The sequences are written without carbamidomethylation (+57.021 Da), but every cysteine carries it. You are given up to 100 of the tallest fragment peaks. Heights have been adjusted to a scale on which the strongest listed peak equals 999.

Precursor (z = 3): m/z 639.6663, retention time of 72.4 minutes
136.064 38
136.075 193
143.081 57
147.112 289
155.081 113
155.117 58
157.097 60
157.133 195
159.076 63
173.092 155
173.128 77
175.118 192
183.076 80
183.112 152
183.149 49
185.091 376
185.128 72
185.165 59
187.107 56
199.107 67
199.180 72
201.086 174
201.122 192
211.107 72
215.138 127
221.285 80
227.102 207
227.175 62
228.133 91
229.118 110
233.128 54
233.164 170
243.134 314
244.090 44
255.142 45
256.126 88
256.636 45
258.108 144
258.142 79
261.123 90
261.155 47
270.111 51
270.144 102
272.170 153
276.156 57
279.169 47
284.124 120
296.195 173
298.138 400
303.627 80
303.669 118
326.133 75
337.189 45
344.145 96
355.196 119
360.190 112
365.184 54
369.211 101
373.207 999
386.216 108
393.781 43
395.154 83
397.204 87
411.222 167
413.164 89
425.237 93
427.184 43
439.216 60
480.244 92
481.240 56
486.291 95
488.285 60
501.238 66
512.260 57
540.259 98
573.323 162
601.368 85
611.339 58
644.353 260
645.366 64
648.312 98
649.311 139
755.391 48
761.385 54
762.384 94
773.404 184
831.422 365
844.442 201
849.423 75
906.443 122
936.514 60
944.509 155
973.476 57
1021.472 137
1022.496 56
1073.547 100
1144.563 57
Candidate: KPYVLN(deam)DLEAEASLPEK, 0.98
Elemental formula: C86H137N19O30; Calculated monoisotopic mass: 1915.9779 Da; Explained intensity: 34%; Bond coverage: 12 of 16; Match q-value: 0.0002; Protein: Nucleolar protein 16 (NOP16, Q9Y3C1); Observed mass: 1915.977 Da; Residues whose order the peaks leave open: K1-V4, N6-D7
Fragment assignments: 147.112: y(1) | 276.156: y(2) | 373.207: y(3) | 187.107: y(3) 2+ | 486.291: y(4) | 573.323: y(5) | 644.353: y(6) | 773.404: y(7) | 844.442: y(8) | 973.476: y(9) | 488.285: b(4) | 601.368: b(5) | 831.422: b(7) | 944.509: b(8) | 1073.547: b(9) | 258.142: y(2)-H2O | 355.196: y(3)-H2O | 755.391: y(7)-H2O | 344.145: internal LN(deam)D | 360.190: internal PYV | 369.211: internal ASLP | 136.075: imm. Y

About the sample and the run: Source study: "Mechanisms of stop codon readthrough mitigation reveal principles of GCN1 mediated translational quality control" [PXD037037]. The study's record names Caenorhabditis elegans and Homo sapiens. Peptides were produced with trypsin as the protease. Data were collected with HCD fragmentation on Q Exactive HF.